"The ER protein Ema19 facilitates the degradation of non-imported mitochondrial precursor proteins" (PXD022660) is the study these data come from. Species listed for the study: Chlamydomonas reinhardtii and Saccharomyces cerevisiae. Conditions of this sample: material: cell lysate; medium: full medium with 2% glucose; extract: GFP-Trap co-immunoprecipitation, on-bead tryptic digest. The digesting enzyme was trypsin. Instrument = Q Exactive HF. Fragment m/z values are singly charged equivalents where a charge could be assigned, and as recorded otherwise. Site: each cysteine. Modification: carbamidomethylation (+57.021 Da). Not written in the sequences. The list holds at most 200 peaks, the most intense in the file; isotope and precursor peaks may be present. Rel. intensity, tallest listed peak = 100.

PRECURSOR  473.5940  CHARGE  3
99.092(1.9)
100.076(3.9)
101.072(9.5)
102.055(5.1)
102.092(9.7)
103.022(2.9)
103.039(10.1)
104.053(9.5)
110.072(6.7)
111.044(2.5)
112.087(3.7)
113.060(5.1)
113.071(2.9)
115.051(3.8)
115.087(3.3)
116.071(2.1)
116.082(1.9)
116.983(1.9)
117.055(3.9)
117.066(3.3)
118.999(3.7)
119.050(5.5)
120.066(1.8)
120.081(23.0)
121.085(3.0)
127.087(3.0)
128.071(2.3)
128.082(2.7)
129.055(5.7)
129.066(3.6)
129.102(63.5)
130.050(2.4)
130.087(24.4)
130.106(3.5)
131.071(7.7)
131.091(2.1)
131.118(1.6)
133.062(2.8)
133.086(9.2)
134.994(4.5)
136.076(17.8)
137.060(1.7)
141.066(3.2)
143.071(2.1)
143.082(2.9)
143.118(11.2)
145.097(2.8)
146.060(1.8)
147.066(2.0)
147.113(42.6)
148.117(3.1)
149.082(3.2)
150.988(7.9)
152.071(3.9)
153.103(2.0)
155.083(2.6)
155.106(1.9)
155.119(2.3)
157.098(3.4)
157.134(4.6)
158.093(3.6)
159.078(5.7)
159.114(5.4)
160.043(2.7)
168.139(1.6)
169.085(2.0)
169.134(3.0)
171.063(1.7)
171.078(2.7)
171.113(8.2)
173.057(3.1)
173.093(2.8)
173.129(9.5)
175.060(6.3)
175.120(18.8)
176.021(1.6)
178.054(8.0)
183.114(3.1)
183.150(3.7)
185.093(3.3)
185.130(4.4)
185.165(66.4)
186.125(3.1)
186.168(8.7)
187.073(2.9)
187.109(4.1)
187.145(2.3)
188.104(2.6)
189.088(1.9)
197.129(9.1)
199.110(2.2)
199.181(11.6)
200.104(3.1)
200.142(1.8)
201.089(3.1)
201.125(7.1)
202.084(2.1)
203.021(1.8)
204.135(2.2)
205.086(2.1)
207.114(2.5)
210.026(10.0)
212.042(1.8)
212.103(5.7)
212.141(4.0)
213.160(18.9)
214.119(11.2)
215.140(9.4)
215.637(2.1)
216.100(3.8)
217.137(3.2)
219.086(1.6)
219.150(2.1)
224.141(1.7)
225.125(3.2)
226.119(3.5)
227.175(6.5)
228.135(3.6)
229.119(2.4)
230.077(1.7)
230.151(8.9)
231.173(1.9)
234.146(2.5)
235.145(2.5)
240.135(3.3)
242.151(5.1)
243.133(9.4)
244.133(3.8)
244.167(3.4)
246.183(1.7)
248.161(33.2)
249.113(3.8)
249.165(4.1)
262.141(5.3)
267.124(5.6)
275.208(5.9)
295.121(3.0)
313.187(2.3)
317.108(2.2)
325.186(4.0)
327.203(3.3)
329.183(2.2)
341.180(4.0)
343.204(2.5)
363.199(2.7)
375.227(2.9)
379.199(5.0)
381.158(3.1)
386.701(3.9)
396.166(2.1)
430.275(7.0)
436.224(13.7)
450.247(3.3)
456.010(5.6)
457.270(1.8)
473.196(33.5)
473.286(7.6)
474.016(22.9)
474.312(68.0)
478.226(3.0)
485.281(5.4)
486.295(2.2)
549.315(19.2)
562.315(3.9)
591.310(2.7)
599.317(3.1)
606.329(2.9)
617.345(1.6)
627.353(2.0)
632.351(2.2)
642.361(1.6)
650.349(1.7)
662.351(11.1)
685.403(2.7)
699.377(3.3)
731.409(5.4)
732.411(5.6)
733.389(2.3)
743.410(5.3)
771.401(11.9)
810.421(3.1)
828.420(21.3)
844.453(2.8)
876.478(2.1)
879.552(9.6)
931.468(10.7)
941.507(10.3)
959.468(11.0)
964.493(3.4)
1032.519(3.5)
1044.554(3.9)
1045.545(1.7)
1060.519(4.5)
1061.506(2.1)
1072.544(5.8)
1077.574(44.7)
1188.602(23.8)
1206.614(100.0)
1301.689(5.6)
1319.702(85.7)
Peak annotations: y1 at 147.113, y2 at 248.161, y3 at 379.199, y4 at 436.224, y6 at 606.329, y9 at 964.493, y10 at 1077.574, y11 at 1206.614, y12 at 1319.702, b2 at 213.160, y1-H2O at 129.102, y1-NH3 at 130.087, y2-H2O at 230.151, y2-NH3^2+ at 116.071, y11-H2O at 1188.602, y12-H2O at 1301.689, a2 at 185.165, int. GI-CO at 143.118, int. GI at 171.113, int. LE-CO at 215.140, int. LE-H2O at 225.125, int. GIG at 228.135, int. LE at 243.133, imm E at 102.055, imm M at 104.053, imm R-NH3 at 112.087, y1-H2O isotope at 130.106, y1-NH3 isotope at 131.091, y1 isotope at 148.117, a2 isotope at 186.168, y2 isotope at 249.165
Candidate: VLEIRDSGIGMTK
Confidence in the match: 99%
PTMs: none
Molecular formula: C60H107N17O20S
Theoretical neutral mass: 1417.7599 Da
Precursor mass error: +0.2 ppm
Share of listed intensity explained: 42%
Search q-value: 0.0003
Neutral mass: 1417.760 Da
Residues whose order the peaks leave open: R5-S7, G8-I9